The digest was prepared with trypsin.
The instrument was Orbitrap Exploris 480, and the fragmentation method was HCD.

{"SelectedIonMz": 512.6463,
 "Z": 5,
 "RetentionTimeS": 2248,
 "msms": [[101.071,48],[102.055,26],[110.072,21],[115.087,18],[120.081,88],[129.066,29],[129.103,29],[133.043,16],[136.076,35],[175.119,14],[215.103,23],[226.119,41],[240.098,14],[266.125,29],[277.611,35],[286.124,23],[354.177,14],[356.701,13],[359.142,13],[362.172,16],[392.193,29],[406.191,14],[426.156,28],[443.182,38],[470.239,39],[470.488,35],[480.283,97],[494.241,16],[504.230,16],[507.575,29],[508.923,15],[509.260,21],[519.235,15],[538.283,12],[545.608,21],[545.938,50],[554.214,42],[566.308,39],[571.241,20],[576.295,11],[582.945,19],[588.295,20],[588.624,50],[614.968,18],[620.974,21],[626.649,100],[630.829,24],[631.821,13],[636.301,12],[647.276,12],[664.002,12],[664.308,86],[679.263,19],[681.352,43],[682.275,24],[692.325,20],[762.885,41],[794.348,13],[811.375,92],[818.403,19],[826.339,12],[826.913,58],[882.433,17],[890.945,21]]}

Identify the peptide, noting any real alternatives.
HQC[Carbamidomethyl]QQPQQYTEGDKRVC[Carbamidomethyl]LQR (secure)

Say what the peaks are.
mz,ion
101.07,Q immonium
102.06,E immonium
110.07,H immonium
133.04,C(cam) immonium
136.08,Y immonium
175.12,y1
266.13,b2
277.61,b4²⁺
354.18,QQP internal
426.16,b3
480.28,y7²⁺
508.92,y12³⁺
509.26,y12³⁺ M+1
554.21,b4
566.31,y9²⁺
576.30,y4
626.65,y15³⁺
630.83,y10²⁺
681.35,y11²⁺
682.28,b5
762.89,y12²⁺
818.40,y13-NH3²⁺
826.91,y13²⁺
882.43,y14-NH3²⁺
890.95,y14²⁺

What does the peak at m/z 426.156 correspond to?
Peak at m/z 426.156, assigned b3: the first 3 residues (HQC), charge 1+.

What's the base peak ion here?
Peak m/z 626.649 -> y15³⁺: the last 15 residues (PQQYTEGDKRVCLQR), charge 3+.

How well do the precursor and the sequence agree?
The error is +3.3 ppm, given a calculated m/z of 512.6446.